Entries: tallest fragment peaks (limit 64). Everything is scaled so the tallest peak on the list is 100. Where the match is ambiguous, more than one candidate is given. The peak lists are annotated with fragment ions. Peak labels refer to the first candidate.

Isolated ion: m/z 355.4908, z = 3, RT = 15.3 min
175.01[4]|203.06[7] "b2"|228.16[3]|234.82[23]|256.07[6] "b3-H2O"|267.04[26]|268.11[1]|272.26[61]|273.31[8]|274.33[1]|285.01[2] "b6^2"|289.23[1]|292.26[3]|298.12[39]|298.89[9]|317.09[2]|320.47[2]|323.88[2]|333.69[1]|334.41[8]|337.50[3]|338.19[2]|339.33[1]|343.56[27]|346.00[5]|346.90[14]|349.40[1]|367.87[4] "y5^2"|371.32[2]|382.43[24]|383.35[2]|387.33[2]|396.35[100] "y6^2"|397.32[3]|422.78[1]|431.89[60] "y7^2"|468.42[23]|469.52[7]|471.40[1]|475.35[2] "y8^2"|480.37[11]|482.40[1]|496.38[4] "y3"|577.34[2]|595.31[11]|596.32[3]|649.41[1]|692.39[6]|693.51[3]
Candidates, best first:
1. DSAGTHC[Propionamide]FR: 0.70
Observed mass: 1063.451 Da

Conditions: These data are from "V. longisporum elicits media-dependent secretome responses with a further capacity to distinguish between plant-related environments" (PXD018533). Organism(s): Verticillium longisporum. The sample: strain: Vl43; material: culture supernatant (exoproteome); medium: simulated xylem medium; time: 4 days in test medium after 4 days pre-culture. The protease here was trypsin. For these measurements the instrument was LTQ Orbitrap Velos and fragmentation was done by CID. MS2 resolution: low (0.5 m/z tolerance).